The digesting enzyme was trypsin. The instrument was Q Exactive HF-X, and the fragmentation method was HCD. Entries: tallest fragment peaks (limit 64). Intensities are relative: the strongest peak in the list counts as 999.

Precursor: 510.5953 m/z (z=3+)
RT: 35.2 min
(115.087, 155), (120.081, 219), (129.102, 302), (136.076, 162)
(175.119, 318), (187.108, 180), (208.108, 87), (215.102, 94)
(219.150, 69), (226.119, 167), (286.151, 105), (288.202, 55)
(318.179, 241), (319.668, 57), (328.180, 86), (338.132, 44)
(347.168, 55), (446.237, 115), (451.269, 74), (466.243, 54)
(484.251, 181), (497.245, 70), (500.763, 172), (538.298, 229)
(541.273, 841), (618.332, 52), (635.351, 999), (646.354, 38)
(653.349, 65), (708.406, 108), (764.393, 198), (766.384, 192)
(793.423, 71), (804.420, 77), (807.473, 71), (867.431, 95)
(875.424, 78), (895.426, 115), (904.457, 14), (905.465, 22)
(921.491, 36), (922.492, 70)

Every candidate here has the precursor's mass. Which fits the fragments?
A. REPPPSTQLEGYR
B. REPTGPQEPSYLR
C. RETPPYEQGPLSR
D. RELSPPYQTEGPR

REPTGPQEPSYLR, labeled B. Compare the matched b and y ions: 2 for A, 13 for B, 3 for C and 2 for D.

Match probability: 0.99
Labelled peaks: y5 635.35, b5 541.27, y1 175.12, y5++ 318.18, y4 538.30, y6 764.39, b7 766.38, b4 484.25, int. PQ 226.12, Y immonium 136.08, b8 895.43, b2 286.15, a8 867.43, y7-NH3 875.42, y3 451.27, b6++ 319.67, y2 288.20, b4-H2O 466.24